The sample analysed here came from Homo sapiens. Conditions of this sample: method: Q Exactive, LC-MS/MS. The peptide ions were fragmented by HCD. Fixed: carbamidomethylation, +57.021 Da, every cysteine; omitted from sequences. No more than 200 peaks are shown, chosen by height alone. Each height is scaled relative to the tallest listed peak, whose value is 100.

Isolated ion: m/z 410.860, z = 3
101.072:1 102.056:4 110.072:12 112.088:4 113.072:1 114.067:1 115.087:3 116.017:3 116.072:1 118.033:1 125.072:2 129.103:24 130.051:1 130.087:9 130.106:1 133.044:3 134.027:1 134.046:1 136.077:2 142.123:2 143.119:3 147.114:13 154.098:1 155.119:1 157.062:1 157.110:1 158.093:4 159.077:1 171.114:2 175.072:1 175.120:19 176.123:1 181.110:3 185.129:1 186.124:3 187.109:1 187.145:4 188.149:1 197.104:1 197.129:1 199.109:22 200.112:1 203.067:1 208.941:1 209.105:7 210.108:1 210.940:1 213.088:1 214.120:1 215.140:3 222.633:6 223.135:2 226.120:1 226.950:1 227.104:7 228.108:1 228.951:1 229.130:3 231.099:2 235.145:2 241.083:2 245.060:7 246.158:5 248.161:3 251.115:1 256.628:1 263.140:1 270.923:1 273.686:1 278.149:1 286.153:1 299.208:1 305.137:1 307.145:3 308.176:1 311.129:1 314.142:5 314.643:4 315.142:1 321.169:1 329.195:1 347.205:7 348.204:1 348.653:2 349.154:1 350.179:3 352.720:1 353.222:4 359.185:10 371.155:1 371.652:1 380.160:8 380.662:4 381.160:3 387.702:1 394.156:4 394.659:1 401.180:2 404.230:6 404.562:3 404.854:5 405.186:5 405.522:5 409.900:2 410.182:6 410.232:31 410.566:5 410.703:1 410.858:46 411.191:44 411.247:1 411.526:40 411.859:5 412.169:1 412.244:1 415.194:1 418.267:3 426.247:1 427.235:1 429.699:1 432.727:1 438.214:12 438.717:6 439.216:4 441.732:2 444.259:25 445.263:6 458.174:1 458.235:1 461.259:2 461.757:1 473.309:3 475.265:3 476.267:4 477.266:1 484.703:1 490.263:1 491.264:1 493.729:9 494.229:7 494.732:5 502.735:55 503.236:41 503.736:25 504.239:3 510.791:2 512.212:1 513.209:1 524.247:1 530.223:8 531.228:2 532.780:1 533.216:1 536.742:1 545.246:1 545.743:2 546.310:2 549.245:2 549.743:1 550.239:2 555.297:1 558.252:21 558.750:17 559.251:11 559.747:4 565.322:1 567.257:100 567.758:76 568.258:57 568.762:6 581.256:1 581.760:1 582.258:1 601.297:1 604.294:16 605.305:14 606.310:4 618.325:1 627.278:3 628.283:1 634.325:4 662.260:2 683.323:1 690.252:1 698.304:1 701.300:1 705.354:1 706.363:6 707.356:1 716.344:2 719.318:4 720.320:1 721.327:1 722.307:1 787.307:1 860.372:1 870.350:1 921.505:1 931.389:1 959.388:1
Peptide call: PEERDCPTAR [0.99]
PTMs: only the fixed ones; Molecular formula: C48H79N17O19S; Calculated mass: 1229.5459 Da; Intensity explained: 70%; Protein match: Peroxisomal sarcosine oxidase (PIPOX, Q9P0Z9); Taxon: Homo sapiens
Interpreted peaks:
175.12 y1
246.16 y2
347.21 y3
444.26 y4
222.63 y4 2+
604.29 y5
719.32 y6
438.21 y7 2+
502.74 y8 2+
567.26 y9 2+
227.10 b2
256.63 b4 2+
627.28 b5
314.14 b5 2+
787.31 b6
394.16 b6 2+
157.11 y1-H2O
158.09 y1-NH3
229.13 y2-NH3
329.20 y3-H2O
426.25 y4-H2O
427.24 y4-NH3
214.12 y4-NH3 2+
429.70 y7-NH3 2+
493.73 y8-H2O 2+
558.25 y9-H2O 2+
305.14 b5-H2O 2+
199.11 a2
404.85 prec-H2O 3+
410.86 prec 3+
286.15 ER internal
401.18 ERD internal
415.19 EER internal
530.22 EERD internal
102.06 imm E
112.09 imm R-NH3
133.04 imm C(cam)
176.12 y1 isotope
200.11 a2 isotope
223.14 y4 2+ isotope
228.11 b2 isotope
314.64 b5 2+ isotope
315.14 b5 2+ 2nd isotope
394.66 b6 2+ isotope
405.19 prec-H2O 3+ isotope
405.52 prec-H2O 3+ 2nd isotope
411.19 prec 3+ isotope
411.53 prec 3+ 2nd isotope
411.86 prec 3+ 3rd isotope
438.72 y7 2+ isotope
439.22 y7 2+ 2nd isotope
445.26 y4 isotope
494.23 y8-H2O 2+ isotope
494.73 y8-H2O 2+ 2nd isotope
503.24 y8 2+ isotope
503.74 y8 2+ 2nd isotope
504.24 y8 2+ 3rd isotope
531.23 EERD internal isotope
558.75 y9-H2O 2+ isotope
559.25 y9-H2O 2+ 2nd isotope
567.76 y9 2+ isotope
568.26 y9 2+ 2nd isotope
568.76 y9 2+ 3rd isotope
628.28 b5 isotope
720.32 y6 isotope
721.33 y6 2nd isotope